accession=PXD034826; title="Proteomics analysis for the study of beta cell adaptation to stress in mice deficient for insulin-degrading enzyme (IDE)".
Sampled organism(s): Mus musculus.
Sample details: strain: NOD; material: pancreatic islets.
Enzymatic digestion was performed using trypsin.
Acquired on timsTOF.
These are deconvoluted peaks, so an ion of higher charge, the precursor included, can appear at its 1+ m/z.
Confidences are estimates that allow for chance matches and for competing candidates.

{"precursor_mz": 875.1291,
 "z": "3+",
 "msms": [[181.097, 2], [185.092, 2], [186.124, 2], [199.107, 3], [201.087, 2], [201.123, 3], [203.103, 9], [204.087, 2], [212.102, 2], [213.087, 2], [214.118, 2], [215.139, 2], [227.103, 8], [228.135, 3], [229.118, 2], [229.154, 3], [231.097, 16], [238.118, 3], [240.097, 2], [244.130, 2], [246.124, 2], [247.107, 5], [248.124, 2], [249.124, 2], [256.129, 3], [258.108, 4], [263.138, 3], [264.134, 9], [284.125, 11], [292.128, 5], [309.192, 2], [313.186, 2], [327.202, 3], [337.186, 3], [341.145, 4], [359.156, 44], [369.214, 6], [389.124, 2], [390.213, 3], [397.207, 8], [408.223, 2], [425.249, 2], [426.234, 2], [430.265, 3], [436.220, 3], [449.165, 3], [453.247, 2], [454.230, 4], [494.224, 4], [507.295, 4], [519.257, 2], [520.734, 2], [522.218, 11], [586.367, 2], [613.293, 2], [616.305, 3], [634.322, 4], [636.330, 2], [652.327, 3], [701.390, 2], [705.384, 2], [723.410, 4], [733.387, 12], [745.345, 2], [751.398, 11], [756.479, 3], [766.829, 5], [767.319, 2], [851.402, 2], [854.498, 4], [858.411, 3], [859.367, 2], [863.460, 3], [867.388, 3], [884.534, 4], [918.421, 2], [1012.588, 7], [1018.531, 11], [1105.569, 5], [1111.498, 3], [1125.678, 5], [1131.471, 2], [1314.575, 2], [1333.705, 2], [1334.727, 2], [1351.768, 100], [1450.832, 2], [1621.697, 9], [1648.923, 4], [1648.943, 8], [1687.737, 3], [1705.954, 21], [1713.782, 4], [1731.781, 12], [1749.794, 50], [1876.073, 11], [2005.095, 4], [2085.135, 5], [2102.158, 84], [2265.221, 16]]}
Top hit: TEQYPEGLGPTVPELGAQGIRPVSK, 99%
Mods: none
Calculated monoisotopic mass: 2622.3653 Da
Mass error: +0.1 ppm
Explained intensity: 64%
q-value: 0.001
Source protein: Isochorismatase domain-containing protein 2A (Isoc2a, P85094)
Protein's organism: Mus musculus
Peptide ends: one end was not made by the enzyme
Annotated peaks: 430.265 (y4); 586.367 (y5); 756.479 (y7); 884.534 (y8); 1012.588 (y10); 1125.678 (y11); 1351.768 (y13); 1450.832 (y14); 1648.943 (y16); 1705.954 (y17); 1876.073 (y19); 2005.095 (y20); 2102.158 (y21); 2265.221 (y22); 231.097 (b2); 359.156 (b3); 522.218 (b4); 918.421 (b8); 2085.135 (y21-17); 213.087 (b2-18); 341.145 (b3-18); 203.103 (a2); 494.224 (a4); 181.097 (PT-18 internal); 199.107 (PT internal); 201.123 (TV internal); 227.103 (PE internal); 228.135 (GLG internal); 238.118 (GPT-18 internal); 240.097 (EQ-18 internal); 256.129 (GPT internal); 258.108 (EQ internal); 264.134 (QY-28 internal); 284.125 (PEG internal); 292.128 (QY internal); 369.214 (LGPT internal); 397.207 (PEGL internal); 454.230 (PEGLG internal)